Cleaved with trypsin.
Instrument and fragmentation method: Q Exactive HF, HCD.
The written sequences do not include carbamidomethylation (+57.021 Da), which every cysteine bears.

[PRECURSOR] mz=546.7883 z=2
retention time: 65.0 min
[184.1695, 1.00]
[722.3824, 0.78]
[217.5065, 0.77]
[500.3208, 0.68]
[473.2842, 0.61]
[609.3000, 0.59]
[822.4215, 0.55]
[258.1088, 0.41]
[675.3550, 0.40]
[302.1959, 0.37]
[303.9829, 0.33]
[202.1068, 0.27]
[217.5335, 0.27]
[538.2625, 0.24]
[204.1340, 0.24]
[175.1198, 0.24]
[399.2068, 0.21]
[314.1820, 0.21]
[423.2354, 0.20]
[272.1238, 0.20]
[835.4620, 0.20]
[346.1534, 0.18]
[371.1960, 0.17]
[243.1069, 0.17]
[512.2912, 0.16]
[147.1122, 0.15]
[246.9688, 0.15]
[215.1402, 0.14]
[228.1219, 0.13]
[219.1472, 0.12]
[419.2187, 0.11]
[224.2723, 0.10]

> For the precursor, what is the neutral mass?
Take the m/z, subtract 1.00728, multiply what remains by 2, and you get 1091.562 Da.

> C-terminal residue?
Residue: arginine (R).

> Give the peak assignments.
175.1198 y1
423.2354 y3
538.2625 y4
609.3000 y5
722.3824 y6
835.4620 y7
258.1088 b3
371.1960 b4

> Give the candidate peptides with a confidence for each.
1) GAEILADTFR, probability 99%